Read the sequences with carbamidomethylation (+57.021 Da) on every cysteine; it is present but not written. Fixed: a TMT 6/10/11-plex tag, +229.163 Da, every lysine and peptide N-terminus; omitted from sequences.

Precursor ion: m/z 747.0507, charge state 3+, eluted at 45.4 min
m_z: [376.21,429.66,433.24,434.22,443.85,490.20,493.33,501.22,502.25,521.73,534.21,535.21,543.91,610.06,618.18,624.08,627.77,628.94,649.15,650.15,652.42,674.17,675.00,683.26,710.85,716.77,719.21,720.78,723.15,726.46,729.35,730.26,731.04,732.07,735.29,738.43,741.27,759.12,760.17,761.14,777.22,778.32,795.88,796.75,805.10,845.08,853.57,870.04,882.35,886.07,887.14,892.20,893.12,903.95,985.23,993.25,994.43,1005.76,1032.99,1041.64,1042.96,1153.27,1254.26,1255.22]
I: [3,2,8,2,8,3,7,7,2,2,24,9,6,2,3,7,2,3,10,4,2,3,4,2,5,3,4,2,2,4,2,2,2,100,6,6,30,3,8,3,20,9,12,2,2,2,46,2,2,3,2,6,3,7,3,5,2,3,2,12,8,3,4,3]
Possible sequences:
1) RDGSLQVTCTDQDTGK (secure)
Modifications: only the fixed ones; Chemical formula: C85[13C]8H157N25[15N]2O34S; Precursor mass error: -0.6 ppm; Cleavages seen: 11 of 15; Protein's organism: Mus musculus; Residues the ladder does not order: R1-D2, G3-Q6
Labelled peaks: y1 = 376.21 | y2 = 433.24 | y2 M+1 = 434.22 | b6++ = 443.85 | b2 = 501.22 | b2 M+1 = 502.25 | y3 = 534.21 | y3 M+1 = 535.21 | b8++ = 543.91 | y9++ = 627.77 | y4 = 649.15 | y4 M+1 = 650.15 | b10++ = 674.17 | b11++ = 732.07 | y5-NH3 = 760.17 | y5-NH3 M+1 = 761.14 | y5 = 777.22 | y5 M+1 = 778.32 | b12++ = 795.88 | b13++ = 853.57 | y14++ = 870.04 | y6 = 892.20 | y6 M+1 = 893.12 | b14++ = 903.95 | b7 = 985.23 | y7 = 993.25 | y7 M+1 = 994.43 | y8 = 1153.27 | y9 = 1254.26 | y9 M+1 = 1255.22

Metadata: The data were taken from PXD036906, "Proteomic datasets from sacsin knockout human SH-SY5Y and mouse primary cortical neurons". Sample species: Mus musculus. Digested with trypsin. The data were collected using CID fragmentation. Fragment m/z values are accurate only to about 0.5.